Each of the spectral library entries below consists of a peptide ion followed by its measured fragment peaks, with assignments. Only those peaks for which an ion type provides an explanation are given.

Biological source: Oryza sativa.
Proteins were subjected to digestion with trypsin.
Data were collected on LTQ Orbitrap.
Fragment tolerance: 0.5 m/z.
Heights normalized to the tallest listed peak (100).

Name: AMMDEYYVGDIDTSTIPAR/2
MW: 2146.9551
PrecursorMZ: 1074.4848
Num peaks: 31
343.32 51 y3
557.38 14 y5
558.33 4 y5 isotope
626.26 5 y6-H2O
644.24 5 y6
745.38 26 y7
860.50 42 y8
886.36 4 b7-H2O
904.24 13 b7
955.38 7 y9-H2O
973.57 9 y9
985.40 11 b8-H2O
1003.32 52 b8
1042.44 5 b9-H2O
1060.25 11 b9
1145.53 84 y11
1146.64 7 y11 isotope
1175.26 9 b10
1244.67 33 y12
1288.46 26 b11
1289.41 5 b11 isotope
1390.76 9 y13-NH3
1403.41 5 b12
1404.54 4 b12 isotope
1407.57 17 y13
1504.58 13 b13
1570.68 7 y14
1591.48 16 b14
1692.44 8 b15
1693.60 4 b15 isotope
1805.44 100 b16
Confidence in the match: confident

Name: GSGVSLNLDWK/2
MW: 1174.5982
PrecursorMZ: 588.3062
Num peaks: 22
184.03 5 b3-H2O
273.12 11 a4
283.21 5 b4-H2O
301.21 34 b4
333.16 26 y2
370.10 7 b5-H2O
448.19 11 y3
501.24 6 b6
516.33 25 y9 2+
561.26 8 y4
579.40 34 p-H2O 2+
675.30 26 y5
711.33 11 b8-NH3
788.51 22 y6
789.54 4 y6 isotope
825.43 20 b9-H2O
843.41 13 b9
844.47 5 b9 isotope
875.46 100 y7
876.62 12 y7 isotope
974.64 7 y8
1031.46 6 y9
Confidence in the match: confident

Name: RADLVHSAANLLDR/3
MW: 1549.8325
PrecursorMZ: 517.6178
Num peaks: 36
175.19 13 y1
228.21 3 b2
290.31 4 y2
343.23 29 b3
346.79 23 b6 2+
381.38 21 b7-H2O 2+
390.28 41 b7 2+
416.81 49 b8-H2O 2+
425.89 25 b8 2+
452.38 9 b9-H2O 2+
456.26 13 b4
457.41 4 b4 isotope
461.30 24 b9 2+
489.86 52 y9-H2O 2+
498.95 37 y9 2+
509.37 14 b10-H2O 2+
527.39 8 a5
555.33 100 b5
556.41 9 b5 isotope
565.88 16 b11-H2O 2+
574.88 13 b11 2+
595.86 24 y11-H2O 2+
605.01 13 y11 2+
630.46 22 y5
631.28 4 y5 isotope
680.10 63 b13-H2O 2+
688.93 28 b13 2+ or y13-H2O 2+
692.48 11 b6
693.52 1 b6 isotope
701.49 38 y6
702.46 4 y6 isotope
772.54 25 y7
841.51 2 y8-H2O
859.49 48 y8
860.61 4 y8 isotope
996.54 2 y9
Confidence in the match: confident